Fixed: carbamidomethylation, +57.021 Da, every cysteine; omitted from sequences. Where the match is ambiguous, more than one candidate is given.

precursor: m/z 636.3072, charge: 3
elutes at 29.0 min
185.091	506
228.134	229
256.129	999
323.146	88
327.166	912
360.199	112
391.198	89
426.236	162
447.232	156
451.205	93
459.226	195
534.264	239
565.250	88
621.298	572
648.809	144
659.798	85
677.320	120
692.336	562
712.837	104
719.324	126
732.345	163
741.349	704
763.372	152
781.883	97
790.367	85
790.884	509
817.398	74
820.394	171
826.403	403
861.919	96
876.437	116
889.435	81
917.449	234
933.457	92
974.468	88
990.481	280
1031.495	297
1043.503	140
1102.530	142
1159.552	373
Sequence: [Acetyl]-AAAAVGAGHGAGGPGAASSSGGAR
Conf.: confident
Monoisotopic mass: 1905.9041 Da | Precursor error: -2.3 ppm | Matched intensity: 92% | Source protein: Solute carrier family 35 member E1 (SLC35E1, Q96K37) | Order not fixed by the main ion series: A1-A2, G21-R24
What each peak is: b(2) = 185.091, a(3) = 228.134, b(3) = 256.129, int. GAGH = 323.146, b(4) = 327.166, y(4) = 360.199, b(5) = 426.236, y(5) = 447.232, y(11)²⁺ = 459.226, y(6) = 534.264, y(7) = 621.298, y(16)²⁺ = 648.809, y(17)²⁺ = 677.320, y(8) = 692.336, y(18)²⁺ = 712.837, y(19)-H2O²⁺ = 732.345, y(19)²⁺ = 741.349, y(9) = 763.372, y(20)-H2O²⁺ = 781.883, y(20)²⁺ = 790.884, y(21)-H2O²⁺ = 817.398, y(10) = 820.394, y(21)²⁺ = 826.403, y(22)²⁺ = 861.919, b(11) = 876.437, y(11) = 917.449, b(12) = 933.457, y(12) = 974.468, b(13) = 990.481, y(13) = 1031.495, y(14) = 1102.530, y(15) = 1159.552

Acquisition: The sample derives from Homo sapiens. Experimental condition: material: retinal pigment epithelium, organelle-enriched fraction; clinical group: no AMD (Minnesota Grading System stage 1). The protease here was trypsin. What were the spectra measured on? Orbitrap Fusion Lumos.